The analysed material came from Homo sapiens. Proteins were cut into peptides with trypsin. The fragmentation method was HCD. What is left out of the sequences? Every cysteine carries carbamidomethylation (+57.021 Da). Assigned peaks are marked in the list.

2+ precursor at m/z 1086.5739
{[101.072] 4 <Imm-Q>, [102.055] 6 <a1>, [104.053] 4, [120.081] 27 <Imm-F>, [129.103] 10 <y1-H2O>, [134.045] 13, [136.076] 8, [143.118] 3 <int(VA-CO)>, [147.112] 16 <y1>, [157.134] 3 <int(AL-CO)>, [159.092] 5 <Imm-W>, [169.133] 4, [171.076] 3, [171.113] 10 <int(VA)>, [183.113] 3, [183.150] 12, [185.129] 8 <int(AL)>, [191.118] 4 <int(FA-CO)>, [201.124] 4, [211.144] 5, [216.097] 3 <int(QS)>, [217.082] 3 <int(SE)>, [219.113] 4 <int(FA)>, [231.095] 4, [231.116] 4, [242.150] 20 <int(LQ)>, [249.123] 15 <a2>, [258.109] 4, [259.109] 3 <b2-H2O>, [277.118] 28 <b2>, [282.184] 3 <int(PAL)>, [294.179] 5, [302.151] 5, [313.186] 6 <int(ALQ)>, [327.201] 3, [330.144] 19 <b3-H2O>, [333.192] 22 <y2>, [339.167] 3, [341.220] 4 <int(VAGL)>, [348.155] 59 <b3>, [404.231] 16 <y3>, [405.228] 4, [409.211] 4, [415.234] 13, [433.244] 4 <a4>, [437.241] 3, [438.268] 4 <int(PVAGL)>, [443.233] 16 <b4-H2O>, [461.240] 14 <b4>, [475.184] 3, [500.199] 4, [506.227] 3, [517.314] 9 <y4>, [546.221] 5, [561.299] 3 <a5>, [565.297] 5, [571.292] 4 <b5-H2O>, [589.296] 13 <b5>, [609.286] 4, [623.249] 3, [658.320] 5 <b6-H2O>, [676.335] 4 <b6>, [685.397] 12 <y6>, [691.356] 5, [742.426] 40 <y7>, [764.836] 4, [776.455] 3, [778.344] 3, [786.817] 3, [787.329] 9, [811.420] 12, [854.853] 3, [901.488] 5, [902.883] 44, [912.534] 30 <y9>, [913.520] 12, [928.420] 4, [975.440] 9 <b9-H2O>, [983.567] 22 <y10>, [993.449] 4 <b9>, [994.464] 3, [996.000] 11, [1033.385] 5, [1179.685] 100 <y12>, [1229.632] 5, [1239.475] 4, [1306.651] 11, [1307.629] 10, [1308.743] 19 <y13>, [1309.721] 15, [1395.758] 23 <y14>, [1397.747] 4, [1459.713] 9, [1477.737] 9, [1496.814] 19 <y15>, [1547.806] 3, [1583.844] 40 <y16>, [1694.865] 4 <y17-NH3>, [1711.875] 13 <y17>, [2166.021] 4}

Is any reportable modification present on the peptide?
No, there is none to report.

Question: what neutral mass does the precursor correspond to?
The calculation (m/z − 1.00728) × 2 returns 2171.133 Da.

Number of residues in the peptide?
Residue count: 21.

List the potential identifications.
#1 EFALQSTSEPVAGLGPALAWK (prob. 99%)